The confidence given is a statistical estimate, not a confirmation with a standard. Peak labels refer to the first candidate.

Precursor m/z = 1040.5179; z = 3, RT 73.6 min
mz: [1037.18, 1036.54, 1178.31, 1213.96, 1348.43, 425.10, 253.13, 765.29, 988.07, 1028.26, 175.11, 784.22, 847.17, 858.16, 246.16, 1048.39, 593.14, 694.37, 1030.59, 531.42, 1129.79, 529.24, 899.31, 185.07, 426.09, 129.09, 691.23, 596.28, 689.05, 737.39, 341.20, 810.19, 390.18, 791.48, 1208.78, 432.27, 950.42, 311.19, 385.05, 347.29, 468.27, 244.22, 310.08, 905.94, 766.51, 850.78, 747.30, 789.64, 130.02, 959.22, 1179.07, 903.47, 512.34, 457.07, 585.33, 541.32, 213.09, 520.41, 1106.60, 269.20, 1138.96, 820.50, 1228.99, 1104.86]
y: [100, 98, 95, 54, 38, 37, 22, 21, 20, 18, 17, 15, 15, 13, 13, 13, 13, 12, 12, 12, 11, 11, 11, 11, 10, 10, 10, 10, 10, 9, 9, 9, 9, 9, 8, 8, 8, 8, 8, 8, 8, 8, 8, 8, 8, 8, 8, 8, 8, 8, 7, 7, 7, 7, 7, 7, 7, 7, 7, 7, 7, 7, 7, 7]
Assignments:
  175.11 y1 +R
  246.16 y2 +A
  784.22 y15^2+
  988.07 y19^2+
  1036.54 y20^2+ +P
  1129.79 y22^2+ +SV
  1178.31 y23^2+ +P
  1213.96 y24^2+ +A
  1348.43 y27^2+ +PGD
  899.31 y27^3+
  253.13 b2 +DH
  310.08 b3 +G
  425.10 b4 +D
  213.09 b4^2+
  694.37 b7 +PGD
  765.29 b8 +A
  1048.39 b11 +PSV
  747.30 b8-H2O
  426.09 b4 M+1
Leading candidate: DHGDPGDAPSVPPPLTPVADVVRPSAAEEAR (good)
Calculated monoisotopic mass: 3118.5320 Da
Intensity explained: 51%
Backbone bonds with an ion: 11 of 30
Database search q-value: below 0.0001
Organism: Mycolicibacterium smegmatis
Neutral mass: 3118.532 Da

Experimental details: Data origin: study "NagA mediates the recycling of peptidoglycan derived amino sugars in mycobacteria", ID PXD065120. Organism of origin: Mycolicibacterium smegmatis. Sample conditions: material: whole cells; medium: Middlebrook 7H9; time: mid-exponential phase (OD600 0.8); genotype: nagA deletion mutant. Digestion was done with trypsin. Data were collected on Orbitrap Fusion. Fragments were measured at unit resolution, so match them within 0.5 m/z.